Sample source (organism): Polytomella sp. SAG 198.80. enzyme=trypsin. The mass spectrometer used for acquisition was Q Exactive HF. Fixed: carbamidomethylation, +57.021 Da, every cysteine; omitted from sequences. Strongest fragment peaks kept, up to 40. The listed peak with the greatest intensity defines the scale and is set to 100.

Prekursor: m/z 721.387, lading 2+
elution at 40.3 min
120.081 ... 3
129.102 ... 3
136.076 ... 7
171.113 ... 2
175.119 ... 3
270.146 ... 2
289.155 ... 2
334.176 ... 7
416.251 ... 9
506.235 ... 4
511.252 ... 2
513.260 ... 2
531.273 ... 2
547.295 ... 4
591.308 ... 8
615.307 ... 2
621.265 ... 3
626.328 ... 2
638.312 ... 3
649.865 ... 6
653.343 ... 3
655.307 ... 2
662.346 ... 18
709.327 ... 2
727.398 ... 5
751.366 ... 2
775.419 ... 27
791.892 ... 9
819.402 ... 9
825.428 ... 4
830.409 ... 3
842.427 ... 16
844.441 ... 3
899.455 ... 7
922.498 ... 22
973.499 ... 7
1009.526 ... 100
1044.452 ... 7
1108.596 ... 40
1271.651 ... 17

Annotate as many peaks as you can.
y1 +R (175.12); y5 (591.31); y6 +A (662.35); y8 +FL (922.50); y9 +S (1009.53); y10 +V (1108.60); y11 +Y (1271.65); b2 +VA (171.11); b3 +Y (334.18); immonium F (120.08); immonium Y (136.08)

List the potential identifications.
VAYVSFLASETVR
Probability: 99%
Not ruled out: none close

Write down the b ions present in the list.
b2 and b3.